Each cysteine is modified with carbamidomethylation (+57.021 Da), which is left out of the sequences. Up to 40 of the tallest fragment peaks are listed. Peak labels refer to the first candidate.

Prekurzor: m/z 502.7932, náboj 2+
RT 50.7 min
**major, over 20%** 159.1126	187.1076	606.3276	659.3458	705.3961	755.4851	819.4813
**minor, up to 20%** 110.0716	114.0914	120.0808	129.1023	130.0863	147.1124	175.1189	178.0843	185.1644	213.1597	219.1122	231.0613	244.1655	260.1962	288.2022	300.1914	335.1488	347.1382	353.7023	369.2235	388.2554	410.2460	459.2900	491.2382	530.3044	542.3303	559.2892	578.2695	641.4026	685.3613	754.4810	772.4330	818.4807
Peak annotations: y(1)-H2O 129.1023; y(1)-NH3 130.0863; y(1) 147.1124; a(2) 159.1126; int(VL-CO) 185.1644; b(2) 187.1076; int(VL) 213.1597; y(2) 260.1962; b(3) 300.1914; int(M(ox)AGA) 347.1382; y(4) 388.2554; y(5) 459.2900; y(6)-CH4SO 542.3303; y(6) 606.3276; y(7) 705.3961; y(8)-CH4SO 754.4810; y(8) 818.4807
Best candidate: SVLVM(ox)AGALK
Confidence in the match: 99%
Formula: C44H81N11O13S
Calculated mass: 1003.5736 Da
Intensity explained: 59%
Cleavages seen: 7 of 9
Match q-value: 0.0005
Source protein: Dynein heavy chain at 16F (Dhc16F, Q9VWZ3)
Precursor neutral mass: 1003.572 Da
Order taken from the database: S1-V2, G7-A8

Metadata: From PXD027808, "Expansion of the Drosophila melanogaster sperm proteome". Species: Drosophila melanogaster. Proteins were proteolysed with trypsin. What were the spectra measured on? Q Exactive.